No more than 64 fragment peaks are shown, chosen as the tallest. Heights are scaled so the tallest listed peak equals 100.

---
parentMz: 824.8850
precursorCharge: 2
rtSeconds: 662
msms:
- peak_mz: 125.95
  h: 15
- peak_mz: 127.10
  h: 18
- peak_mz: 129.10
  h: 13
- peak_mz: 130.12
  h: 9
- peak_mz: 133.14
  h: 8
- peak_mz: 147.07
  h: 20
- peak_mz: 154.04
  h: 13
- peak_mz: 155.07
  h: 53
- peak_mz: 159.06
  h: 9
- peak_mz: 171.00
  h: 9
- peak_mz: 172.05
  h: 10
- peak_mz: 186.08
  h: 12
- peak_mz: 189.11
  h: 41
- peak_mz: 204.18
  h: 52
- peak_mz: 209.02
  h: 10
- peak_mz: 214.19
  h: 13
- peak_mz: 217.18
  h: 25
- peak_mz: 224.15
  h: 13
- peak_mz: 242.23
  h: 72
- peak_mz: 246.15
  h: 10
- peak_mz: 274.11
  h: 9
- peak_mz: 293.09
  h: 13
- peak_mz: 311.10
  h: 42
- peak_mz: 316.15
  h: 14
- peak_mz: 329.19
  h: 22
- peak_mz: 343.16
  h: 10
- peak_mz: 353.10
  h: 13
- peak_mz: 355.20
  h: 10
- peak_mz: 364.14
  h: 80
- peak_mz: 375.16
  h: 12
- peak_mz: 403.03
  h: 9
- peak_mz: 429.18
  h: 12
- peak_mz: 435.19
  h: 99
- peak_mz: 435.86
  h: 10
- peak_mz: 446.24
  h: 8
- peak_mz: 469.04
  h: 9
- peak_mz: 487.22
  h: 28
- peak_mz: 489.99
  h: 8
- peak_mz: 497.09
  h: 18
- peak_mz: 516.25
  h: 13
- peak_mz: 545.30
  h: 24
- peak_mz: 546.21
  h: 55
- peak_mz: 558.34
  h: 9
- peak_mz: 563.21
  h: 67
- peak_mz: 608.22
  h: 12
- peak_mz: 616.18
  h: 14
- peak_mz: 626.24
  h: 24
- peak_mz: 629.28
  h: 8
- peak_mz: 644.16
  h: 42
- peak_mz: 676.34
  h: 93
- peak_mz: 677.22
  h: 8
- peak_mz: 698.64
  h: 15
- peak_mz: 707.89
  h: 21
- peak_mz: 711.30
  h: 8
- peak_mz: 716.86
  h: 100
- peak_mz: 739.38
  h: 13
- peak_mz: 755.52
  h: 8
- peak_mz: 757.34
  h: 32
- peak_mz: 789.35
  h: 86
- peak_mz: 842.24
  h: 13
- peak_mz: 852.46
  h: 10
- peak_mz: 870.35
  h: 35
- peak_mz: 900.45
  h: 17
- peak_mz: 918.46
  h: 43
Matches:
- SEPGSSWELLQAC[Carbamidomethyl]GK [99%]
PTMs: carbamidomethylation on C13 | Molecular formula: C70H109N19O25S | Precursor error: -0.5 ppm | Share of listed intensity explained: 54% | Bond coverage: 10 of 14 | Order not fixed by the main ion series: S1-E2, P3-S6
Fragment matches:
  147.07 y1
  204.18 y2
  364.14 y3
  435.19 y4
  563.21 y5
  676.34 y6
  789.35 y7
  918.46 y8
  716.86 y13^2
  217.18 b2
  545.30 b6
  129.10 y1-H2O
  186.08 y2-H2O
  546.21 y5-NH3
  900.45 y8-H2O
  353.10 b4-H2O
  842.24 b8-H2O
  189.11 a2
  343.16 a4
  159.06 imm. W
  677.22 y6 isotope

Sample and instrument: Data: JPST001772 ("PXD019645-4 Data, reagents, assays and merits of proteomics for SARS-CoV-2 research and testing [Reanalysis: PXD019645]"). Enzyme used for proteolysis: trypsin. The mass spectrometer was Orbitrap Fusion Lumos. MS2 resolution: low (0.5 m/z tolerance).